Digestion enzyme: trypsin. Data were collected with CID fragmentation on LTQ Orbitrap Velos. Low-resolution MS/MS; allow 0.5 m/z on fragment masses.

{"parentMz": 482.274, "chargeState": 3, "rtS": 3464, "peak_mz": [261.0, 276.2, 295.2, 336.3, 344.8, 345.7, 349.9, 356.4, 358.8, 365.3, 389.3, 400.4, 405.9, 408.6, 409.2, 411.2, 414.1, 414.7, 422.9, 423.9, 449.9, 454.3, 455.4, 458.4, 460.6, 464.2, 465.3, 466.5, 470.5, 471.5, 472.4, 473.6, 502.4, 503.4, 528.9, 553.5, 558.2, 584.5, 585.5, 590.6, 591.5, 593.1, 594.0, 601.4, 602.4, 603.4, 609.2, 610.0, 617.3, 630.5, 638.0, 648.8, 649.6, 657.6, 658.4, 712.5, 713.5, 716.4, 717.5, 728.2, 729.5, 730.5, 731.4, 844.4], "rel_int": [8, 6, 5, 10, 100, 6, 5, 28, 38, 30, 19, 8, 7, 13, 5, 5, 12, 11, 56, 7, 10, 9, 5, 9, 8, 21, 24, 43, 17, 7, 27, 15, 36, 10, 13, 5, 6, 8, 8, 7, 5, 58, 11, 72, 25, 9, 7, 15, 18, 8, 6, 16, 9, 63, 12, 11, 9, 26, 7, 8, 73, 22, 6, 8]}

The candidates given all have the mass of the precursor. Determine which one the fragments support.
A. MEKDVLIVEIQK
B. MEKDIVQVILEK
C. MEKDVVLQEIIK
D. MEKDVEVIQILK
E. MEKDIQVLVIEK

B (MEKDIVQVILEK). Count of matched b and y ions: 13 for A, 20 for B, 12 for C, 10 for D and 14 for E.

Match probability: 99%
Annotation:
| m/z | ion |
|---|---|
| 276.2 | y(2) |
| 389.3 | y(3) |
| 502.4 | y(4) |
| 601.4 | y(5) |
| 729.5 | y(6) |
| 365.3 | y(6) 2+ |
| 593.1 | y(10) 2+ |
| 657.6 | y(11) 2+ |
| 261.0 | b(2) |
| 617.3 | b(5) |
| 716.4 | b(6) |
| 358.8 | b(6) 2+ |
| 844.4 | b(7) |
| 422.9 | b(7) 2+ |
| 472.4 | b(8) 2+ |
| 712.5 | y(6)-NH3 |
| 349.9 | b(6)-H2O 2+ |
| 528.9 | y(9) 2+ or b(9) 2+ |
| 503.4 | y(4) 13C |
| 602.4 | y(5) 13C |
| 717.5 | b(6) 13C |
| 730.5 | y(6) 13C |